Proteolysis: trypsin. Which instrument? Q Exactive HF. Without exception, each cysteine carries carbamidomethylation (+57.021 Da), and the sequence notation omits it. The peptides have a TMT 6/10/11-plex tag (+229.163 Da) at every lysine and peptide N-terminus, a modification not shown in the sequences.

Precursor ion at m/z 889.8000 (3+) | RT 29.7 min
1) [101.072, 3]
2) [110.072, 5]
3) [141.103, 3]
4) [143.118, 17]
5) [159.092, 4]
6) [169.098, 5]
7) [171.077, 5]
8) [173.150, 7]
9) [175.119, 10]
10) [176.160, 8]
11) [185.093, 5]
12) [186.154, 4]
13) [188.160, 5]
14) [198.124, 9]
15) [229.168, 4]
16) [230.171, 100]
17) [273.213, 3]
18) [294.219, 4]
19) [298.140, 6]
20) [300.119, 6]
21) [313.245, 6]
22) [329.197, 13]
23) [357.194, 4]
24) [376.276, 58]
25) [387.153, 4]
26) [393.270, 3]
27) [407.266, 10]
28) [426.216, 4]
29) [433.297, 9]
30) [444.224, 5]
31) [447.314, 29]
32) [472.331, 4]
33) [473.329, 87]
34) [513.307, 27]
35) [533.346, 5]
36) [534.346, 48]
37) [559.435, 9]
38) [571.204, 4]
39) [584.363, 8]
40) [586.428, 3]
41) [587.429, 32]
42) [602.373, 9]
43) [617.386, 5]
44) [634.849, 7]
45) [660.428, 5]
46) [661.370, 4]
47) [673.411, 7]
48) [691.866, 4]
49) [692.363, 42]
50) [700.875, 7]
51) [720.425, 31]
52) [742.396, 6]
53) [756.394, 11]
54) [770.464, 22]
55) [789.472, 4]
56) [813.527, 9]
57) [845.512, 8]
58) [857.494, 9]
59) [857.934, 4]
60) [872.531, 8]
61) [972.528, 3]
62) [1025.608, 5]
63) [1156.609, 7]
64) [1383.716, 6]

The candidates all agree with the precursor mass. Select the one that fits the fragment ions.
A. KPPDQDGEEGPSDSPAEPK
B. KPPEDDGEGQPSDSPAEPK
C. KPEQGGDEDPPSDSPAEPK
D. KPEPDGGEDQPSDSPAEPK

D
Count of matched b and y ions: 11 for A, 15 for B, 13 for C and 18 for D.

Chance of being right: 0.99
Marked peaks: y1 (376.276) | y2 (473.329) | y3 (602.373) | y4 (673.411) | y5 (770.464) | y6 (857.494) | y7 (972.528) | y9 (1156.609) | b1 (587.429) | b1++ (294.219) | b3 (813.527) | b3++ (407.266) | b5 (1025.608) | b5++ (513.307) | b8++ (634.849) | b9 (1383.716) | b9++ (692.363) | b10++ (756.394) | y3-H2O (584.363) | a1 (559.435) | int. PA-CO (141.103) | int. PA (169.098) | int. PS (185.093) | int. PAE (298.140) | int. PSD (300.119) | int. PSDS (387.153) | int. PDGGED (571.204) | Q immonium (101.072) | whole tag (230.171)